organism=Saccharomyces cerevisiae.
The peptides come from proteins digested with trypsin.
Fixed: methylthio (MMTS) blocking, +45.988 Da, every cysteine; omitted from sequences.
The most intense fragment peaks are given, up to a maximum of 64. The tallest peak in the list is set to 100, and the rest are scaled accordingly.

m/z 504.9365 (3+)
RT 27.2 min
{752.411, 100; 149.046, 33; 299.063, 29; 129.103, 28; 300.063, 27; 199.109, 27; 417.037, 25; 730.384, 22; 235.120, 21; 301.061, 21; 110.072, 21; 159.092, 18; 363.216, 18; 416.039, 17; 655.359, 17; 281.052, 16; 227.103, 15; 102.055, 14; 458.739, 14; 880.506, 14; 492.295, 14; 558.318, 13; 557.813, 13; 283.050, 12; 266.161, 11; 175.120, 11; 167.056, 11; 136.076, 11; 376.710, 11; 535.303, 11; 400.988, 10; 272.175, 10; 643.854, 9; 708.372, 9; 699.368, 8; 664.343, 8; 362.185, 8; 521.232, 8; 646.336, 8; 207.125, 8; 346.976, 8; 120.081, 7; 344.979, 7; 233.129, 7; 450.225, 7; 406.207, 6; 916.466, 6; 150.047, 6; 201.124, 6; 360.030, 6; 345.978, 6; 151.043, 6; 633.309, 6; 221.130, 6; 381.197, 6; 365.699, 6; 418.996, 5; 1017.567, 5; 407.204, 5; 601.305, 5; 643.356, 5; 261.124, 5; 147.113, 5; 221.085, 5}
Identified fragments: 102.055 [imm E] | 110.072 [imm H] | 120.081 [imm F] | 136.076 [imm Y] | 175.120 [y1] | 199.109 [a2] | 227.103 [b2] | 363.216 [int(PHK)] | 376.710 [y6^2] | 407.204 [int(TAPH)] | 492.295 [y4] | 557.813 [y9^2] | 558.318 [y9^2 iso1] | 643.854 [y11^2] | 655.359 [y5] | 699.368 [y12-18^2] | 708.372 [y12^2] | 752.411 [y6] | 880.506 [y7] | 1017.567 [y8]
Top candidate: PETAPHKPYVAFR - near certain, 99%
Chemical formula: C71H105N19O18 | Calculated monoisotopic mass: 1511.7885 Da | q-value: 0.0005 | From protein: Ferrochelatase, mitochondrial (HEM15, P16622) | Residues: 124-136 | Precursor neutral mass: 1511.788 Da | Termini: one end was not made by the enzyme